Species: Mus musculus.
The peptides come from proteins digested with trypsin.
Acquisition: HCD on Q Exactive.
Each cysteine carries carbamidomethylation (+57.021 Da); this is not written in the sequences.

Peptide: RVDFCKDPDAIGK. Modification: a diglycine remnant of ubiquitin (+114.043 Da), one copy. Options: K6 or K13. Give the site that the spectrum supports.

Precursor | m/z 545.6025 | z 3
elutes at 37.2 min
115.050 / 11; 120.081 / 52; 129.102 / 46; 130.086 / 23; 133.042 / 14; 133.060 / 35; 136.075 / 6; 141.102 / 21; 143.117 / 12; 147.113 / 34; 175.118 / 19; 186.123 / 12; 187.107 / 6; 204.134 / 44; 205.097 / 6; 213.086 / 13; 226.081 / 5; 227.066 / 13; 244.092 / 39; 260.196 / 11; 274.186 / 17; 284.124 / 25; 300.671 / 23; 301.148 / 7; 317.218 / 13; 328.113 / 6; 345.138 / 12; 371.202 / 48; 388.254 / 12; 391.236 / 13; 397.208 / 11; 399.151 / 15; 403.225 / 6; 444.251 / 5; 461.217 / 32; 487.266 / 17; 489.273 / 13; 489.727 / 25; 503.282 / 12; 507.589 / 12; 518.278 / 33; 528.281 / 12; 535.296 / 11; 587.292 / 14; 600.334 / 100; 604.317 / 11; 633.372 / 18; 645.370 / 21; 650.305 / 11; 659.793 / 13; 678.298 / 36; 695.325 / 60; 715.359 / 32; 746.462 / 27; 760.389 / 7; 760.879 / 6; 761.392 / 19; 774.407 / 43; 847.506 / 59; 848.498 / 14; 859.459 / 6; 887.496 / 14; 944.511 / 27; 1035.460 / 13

The site of modification is K6; the peptide is RVDFCK(+114.04)DPDAIGK. Localization to K6 is in line with y1 at 147.113, y2 at 204.134 and y6 at 600.334; localization to K13 is not.

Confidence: 99%
Fragment annotation:
120.081,b2-NH3++
129.102,y1-H2O
130.086,y1-NH3
133.042,Imm-C(cam)
147.113,y1
186.123,y2-H2O
187.107,y2-NH3
204.134,y2
284.124,internal PDA
300.671,y6++
317.218,y3
328.113,internal DPD
371.202,b3
388.254,y4
397.208,internal PDAI
399.151,internal DPDA
503.282,y5
600.334,y6
650.305,a5
659.793,b10++
678.298,b5
715.359,y7
1035.460,b7